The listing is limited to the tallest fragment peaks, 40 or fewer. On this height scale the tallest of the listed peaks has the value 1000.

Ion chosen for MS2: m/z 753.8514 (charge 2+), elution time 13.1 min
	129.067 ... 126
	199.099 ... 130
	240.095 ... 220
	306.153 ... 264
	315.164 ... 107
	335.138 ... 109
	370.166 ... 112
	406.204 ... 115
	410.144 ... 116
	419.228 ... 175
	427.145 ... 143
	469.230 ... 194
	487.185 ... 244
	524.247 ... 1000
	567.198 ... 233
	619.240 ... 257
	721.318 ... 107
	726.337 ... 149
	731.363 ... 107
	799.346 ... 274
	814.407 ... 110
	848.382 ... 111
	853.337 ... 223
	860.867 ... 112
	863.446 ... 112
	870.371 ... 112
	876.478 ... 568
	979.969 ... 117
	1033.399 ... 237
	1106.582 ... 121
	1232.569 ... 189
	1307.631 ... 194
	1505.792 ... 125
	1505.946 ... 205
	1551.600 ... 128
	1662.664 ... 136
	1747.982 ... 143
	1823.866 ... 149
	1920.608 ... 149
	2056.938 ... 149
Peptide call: (+42.01)-SQGDSNPAAIPHAAE (0.90)
Monoisotopic mass: 1505.6746 Da
Mass error: +9.0 ppm
Bond coverage: 4 of 14
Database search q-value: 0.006
Organism: Homo sapiens
Order taken from the database: S1-N6, P7-A8, P11-E15
Assigned peaks:
m/z 524.247: y5
m/z 876.478: y9
m/z 799.346: b8
m/z 870.371: b9
m/z 1232.569: y13-NH3
m/z 240.095: b2-H2O
m/z 853.337: b9-NH3
m/z 306.153: int(PHA)
m/z 370.166: int(SNPA)

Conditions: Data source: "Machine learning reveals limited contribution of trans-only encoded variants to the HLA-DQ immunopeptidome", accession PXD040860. Sample source (organism): Homo sapiens. HLA-DQ affinity purification with SPVL3 antibody from cell pellets, acid elution, offline C18 RP-HPLC fractionation at pH 2 (2-min fractions), with iRT peptides added; nanoLC C18 gradient, TripleTOF 5600, positive mode IDA with CID. Recorded for this sample: run type: fraction series; strain: IHW09013; material: HLA-homozygous B lymphoblastoid cells; medium: RPMI with 15% fetal bovine serum and sodium pyruvate; extract: HLA-DQ-bound peptides (SPVL3 antibody affinity eluate); fraction: RP-HPLC fraction 17. No enzymatic digestion preceded the measurement of these peptides. Data acquired on TripleTOF 5600.